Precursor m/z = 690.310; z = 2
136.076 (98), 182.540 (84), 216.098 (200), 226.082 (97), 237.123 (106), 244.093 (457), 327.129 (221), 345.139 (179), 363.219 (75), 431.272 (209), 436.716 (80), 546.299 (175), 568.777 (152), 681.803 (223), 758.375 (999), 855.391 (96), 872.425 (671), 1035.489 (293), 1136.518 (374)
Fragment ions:
| m/z | ion |
|---|---|
| 431.272 | y4 |
| 546.299 | y5 +D |
| 758.375 | y7 +PD |
| 872.425 | y8 +N |
| 436.716 | y8^2+ |
| 1035.489 | y9 +Y |
| 1136.518 | y10 +T |
| 568.777 | y10^2+ |
| 244.093 | b2 +NE |
| 345.139 | b3 +T |
| 855.391 | y8-NH3 |
| 226.082 | b2-H2O |
| 327.129 | b3-H2O |
| 216.098 | a2 |
| 681.803 | precursor-NH3^2+ |
| 136.076 | immonium Y |
Assignment: NETYNPDDGAKR
Confidence: high, 99%
Formula: C56H86N18O23 | Theoretical neutral mass: 1378.6113 Da | Intensity explained: 94% | Cleavages seen: 6 of 11 | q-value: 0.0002

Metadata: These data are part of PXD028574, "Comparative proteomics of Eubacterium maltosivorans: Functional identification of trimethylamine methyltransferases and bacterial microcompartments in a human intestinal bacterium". organism=Eubacterium maltosivorans. Recorded for this sample: material: cells; medium: basal medium with 2.5 g/L peptone and 2.5 g/L yeast extract; time: late exponential phase. Proteins were digested with trypsin. Mass spectrometer: Orbitrap Exploris 480. Fragmentation method: HCD.